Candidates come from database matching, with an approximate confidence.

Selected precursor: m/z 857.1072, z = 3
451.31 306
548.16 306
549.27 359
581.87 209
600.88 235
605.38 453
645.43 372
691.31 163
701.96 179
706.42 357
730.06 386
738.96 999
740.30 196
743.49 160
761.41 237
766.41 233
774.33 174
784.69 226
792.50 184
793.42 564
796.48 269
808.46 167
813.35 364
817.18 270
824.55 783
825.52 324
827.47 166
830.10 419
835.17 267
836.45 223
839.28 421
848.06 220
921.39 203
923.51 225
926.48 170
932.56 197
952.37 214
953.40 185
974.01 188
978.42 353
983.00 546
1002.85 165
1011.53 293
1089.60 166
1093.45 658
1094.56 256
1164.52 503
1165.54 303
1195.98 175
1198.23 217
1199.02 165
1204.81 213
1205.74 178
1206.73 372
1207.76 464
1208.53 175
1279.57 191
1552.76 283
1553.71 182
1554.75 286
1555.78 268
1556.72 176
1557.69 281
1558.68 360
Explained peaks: [(451.31, "y1+ +K[TMTpro]"), (548.16, "y2+ +P"), (605.38, "y3+ +G"), (706.42, "y4+ +T"), (600.88, "y9++"), (738.96, "y11++ +FE"), (796.48, "y12++ +D"), (1089.60, "y17++"), (978.42, "b6+"), (1093.45, "b7+ +D"), (1554.75, "b11+"), (813.35, "b12++ +A"), (932.56, "b14++ +TH"), (983.00, "b15++ +T"), (1011.53, "b16++ +G"), (926.48, "y6-H2O+"), (923.51, "b14-H2O++"), (1094.56, "b7+ isotope"), (1555.78, "b11+ isotope")]
Peptide call: [TMTpro]-SQSLEEDFEGQATHTGPK[TMTpro] (confidence 0.99)
Modifications: a TMTpro tag on the N-terminus and a TMTpro tag on K18; Monoisotopic mass: 2568.2953 Da; Intensity explained: 36%; Bonds covered: 10 of 17; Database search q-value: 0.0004; Precursor neutral mass: 2568.300 Da; Order not fixed by the main ion series: Q2-E6, F8-E9, G10-Q11, T13-H14

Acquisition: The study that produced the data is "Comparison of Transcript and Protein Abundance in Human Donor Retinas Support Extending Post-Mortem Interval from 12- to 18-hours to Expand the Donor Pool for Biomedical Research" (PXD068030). Sample origin: Homo sapiens. The sample: material: retina (macular punch inferior to fovea); mixed in multiplex: post-mortem interval 12 h and 18 h, 7 donors; fraction: high pH fraction 20% acetonitrile. The protein sample was treated with trypsin for digestion. Recorded with CID fragmentation (instrument: Orbitrap Eclipse). Fragments were measured at unit resolution, so match them within 0.5 m/z.